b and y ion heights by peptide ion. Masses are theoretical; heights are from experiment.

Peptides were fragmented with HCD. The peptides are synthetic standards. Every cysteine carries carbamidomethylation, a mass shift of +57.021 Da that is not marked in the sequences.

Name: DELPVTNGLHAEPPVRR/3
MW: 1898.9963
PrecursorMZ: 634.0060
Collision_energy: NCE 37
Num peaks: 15
175.119 49 y1
245.077 71 b2
312.701 12 y5++
481.270 11 y8++
527.341 2 y4
566.323 9 y10++
623.344 12 y11++
624.394 29 y5
673.868 53 y12++
723.402 22 y13++
753.437 4 y6
771.929 100 y14++
824.474 4 y7
828.471 20 y15++
961.533 4 y8

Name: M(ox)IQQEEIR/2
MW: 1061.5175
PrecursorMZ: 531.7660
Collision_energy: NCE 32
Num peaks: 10
175.119 17 y1
261.127 15 b2
288.203 24 y2
389.185 10 b3
401.706 2 y6++
417.246 13 y3
546.288 19 y4
674.347 50 y5
802.405 100 y6
915.489 13 y7

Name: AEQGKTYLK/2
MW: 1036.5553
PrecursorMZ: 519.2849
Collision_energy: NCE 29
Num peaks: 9
147.113 100 y1
201.087 71 b2
260.197 15 y2
419.245 60 y7++
483.766 58 y8++
709.424 97 y6
778.373 19 b7
837.483 97 y7
891.457 48 b8

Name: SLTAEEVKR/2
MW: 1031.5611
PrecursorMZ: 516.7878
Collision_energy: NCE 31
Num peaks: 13
175.119 15 y1
201.123 34 b2
302.171 12 b3
303.214 5 y2
330.687 5 y5++
366.206 9 y6++
402.282 10 y3
416.730 51 y7++
473.272 9 y8++
531.325 20 y4
660.367 40 y5
731.405 50 y6
832.452 100 y7

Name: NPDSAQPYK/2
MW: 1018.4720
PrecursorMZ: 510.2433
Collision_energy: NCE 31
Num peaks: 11
147.113 51 y1
212.103 11 b2
310.176 12 y2
407.229 88 y3
453.222 100 y8++
535.287 13 y4
606.325 11 y5
613.258 5 b6
693.357 37 y6
808.384 33 y7
905.436 8 y8

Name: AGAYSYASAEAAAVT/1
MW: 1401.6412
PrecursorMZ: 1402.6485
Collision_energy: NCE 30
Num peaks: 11
200.103 22 b3
363.166 57 b4
450.198 52 b5
613.262 70 b6
684.299 70 b7
771.331 76 b8
842.368 52 b9
971.411 100 b10
1042.448 100 b11
1113.485 67 b12
1184.522 28 b13

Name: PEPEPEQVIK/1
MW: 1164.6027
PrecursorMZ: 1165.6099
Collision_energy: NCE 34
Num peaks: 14
147.113 6 y1
227.103 76 b2
260.197 4 y2
324.155 10 b3
359.265 6 y3
453.198 44 b4
487.324 20 y4
679.293 10 b6
713.419 100 y6
807.352 18 b7
906.420 21 b8
939.515 67 y8
1019.504 6 b9
1068.557 4 y9

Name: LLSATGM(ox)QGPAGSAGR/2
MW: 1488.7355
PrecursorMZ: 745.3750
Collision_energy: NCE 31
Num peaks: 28
175.119 6 y1
227.175 39 b2
232.140 17 y2
303.178 13 y3
314.207 18 b3
385.245 2 b4
390.210 13 y4
447.231 43 y5
474.222 5 y10++
486.292 4 b5
502.733 7 y11++
518.268 6 y6
553.256 20 y12++
588.775 8 y13++
615.321 52 y7
632.291 17 y14++
672.342 100 y8
688.833 7 y15++
690.349 3 b7
800.401 49 y9
818.408 3 b8
875.429 3 b9
947.436 20 y10
1004.458 68 y11
1043.519 1 b11
1105.505 41 y12
1176.543 14 y13
1263.575 41 y14